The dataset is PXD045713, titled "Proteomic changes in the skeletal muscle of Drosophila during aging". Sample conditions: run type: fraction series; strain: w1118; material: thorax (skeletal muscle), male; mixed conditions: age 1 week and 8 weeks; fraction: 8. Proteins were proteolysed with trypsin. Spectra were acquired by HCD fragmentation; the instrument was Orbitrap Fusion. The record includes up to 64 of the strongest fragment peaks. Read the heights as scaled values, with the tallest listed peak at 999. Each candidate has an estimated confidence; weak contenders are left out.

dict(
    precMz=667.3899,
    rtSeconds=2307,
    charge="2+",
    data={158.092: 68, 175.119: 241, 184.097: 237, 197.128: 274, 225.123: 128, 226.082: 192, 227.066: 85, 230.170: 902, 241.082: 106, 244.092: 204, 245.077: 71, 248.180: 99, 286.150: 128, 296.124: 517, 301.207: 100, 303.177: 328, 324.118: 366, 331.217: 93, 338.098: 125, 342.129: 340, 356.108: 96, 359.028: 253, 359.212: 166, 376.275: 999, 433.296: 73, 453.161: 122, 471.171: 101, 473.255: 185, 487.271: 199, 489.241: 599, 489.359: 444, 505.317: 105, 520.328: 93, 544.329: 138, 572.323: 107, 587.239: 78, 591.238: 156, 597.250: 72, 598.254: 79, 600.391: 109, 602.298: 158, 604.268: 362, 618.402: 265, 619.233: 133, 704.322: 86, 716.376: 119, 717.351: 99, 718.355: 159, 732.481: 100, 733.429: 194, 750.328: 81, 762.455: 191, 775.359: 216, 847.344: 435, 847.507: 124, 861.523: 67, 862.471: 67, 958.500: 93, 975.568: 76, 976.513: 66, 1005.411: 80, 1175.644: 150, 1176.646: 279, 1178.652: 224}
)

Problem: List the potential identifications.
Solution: [+229.1629]-ENVGSLEK[+229.1629] (98%)

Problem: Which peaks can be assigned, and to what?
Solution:
- y1, 376.275
- intact tag, 230.170
- y3, 618.402
- y5, 762.455
- b2, 473.255
- b1, 359.212
- a3, 544.329
- b5, 716.376
- y3-H2O, 600.391
- b3, 572.323
- y2, 505.317
- b7, 958.500
- a1, 331.217
- y7, 975.568
- y6, 861.523
Likely interfering peptide: [+229.1629]-AADDVISGK[+229.1629] (2+, m/z 667.39): y2 433.296, b3 487.271, y3 520.328, b4 602.298, y5 732.481, y6 847.507